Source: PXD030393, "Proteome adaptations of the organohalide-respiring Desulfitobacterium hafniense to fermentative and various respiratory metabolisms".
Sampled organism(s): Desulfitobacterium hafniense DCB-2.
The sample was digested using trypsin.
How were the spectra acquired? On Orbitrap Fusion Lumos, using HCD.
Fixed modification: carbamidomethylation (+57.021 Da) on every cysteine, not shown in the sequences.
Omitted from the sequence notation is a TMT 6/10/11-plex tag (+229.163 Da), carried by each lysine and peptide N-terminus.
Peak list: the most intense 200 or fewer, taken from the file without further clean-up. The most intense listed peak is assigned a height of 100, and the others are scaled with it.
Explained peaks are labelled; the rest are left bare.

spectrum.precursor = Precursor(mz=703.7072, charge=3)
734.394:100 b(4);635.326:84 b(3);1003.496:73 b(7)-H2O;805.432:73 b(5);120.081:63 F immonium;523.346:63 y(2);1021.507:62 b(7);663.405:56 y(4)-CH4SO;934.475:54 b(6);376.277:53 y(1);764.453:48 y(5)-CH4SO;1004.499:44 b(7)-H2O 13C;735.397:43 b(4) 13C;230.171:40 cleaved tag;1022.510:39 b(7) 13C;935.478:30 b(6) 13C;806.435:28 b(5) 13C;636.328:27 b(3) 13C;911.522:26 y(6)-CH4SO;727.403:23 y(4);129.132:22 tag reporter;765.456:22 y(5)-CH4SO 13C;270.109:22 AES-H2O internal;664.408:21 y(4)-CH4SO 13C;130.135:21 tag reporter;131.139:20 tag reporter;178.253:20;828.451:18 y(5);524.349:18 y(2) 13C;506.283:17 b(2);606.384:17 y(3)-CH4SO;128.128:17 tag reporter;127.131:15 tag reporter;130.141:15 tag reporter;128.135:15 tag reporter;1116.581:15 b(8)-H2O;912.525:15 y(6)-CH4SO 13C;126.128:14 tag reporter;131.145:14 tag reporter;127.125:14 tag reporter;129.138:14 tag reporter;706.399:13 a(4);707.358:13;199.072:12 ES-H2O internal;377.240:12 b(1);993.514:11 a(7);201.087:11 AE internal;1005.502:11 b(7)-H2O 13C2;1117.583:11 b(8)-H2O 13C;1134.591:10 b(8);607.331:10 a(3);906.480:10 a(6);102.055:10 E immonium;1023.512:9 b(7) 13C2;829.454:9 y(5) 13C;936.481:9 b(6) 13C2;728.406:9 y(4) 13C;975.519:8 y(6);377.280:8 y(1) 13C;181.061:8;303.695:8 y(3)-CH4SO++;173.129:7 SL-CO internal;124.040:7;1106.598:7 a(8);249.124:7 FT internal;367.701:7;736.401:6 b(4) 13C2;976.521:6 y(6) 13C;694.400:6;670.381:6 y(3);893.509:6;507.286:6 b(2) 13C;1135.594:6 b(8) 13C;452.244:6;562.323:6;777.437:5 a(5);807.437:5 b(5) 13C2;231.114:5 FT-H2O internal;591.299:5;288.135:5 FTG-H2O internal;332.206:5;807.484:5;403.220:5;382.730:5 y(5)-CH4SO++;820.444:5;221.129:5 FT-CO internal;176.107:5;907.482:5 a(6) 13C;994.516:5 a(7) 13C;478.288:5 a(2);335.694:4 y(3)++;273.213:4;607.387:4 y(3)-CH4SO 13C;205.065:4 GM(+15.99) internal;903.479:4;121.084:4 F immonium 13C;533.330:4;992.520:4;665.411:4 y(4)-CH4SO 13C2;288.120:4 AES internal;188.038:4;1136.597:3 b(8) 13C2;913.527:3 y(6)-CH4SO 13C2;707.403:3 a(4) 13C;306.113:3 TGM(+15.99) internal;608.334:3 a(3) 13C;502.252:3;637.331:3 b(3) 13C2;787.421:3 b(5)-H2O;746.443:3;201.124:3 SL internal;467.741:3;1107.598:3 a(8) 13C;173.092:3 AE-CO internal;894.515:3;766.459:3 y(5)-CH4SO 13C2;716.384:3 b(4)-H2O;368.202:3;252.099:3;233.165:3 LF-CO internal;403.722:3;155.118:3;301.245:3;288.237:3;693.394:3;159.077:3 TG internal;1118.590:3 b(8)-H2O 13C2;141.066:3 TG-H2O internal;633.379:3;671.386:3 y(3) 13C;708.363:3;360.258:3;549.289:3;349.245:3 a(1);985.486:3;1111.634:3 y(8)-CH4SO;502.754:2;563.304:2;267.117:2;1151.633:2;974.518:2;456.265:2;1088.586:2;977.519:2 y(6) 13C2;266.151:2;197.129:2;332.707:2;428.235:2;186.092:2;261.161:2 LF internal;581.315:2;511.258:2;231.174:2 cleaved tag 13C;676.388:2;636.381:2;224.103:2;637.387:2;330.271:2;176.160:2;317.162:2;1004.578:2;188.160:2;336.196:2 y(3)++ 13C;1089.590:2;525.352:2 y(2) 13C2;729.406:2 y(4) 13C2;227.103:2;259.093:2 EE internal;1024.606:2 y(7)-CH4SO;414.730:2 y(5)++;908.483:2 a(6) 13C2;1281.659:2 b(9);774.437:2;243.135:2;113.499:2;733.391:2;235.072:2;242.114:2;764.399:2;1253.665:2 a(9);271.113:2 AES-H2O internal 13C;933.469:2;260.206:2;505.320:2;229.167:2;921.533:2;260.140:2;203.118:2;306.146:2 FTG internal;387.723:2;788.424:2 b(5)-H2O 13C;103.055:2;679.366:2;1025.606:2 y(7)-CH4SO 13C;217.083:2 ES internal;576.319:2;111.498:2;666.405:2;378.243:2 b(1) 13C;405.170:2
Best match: FEEVAESLFTGM(+15.99)FK, 99%
PTMs: oxidation on M12; Formula: C92[13C]8H151N17[15N]2O28S; Matched intensity: 87%; Bond coverage: 13 of 13; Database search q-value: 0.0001; Protein's organism: Desulfitobacterium hafniense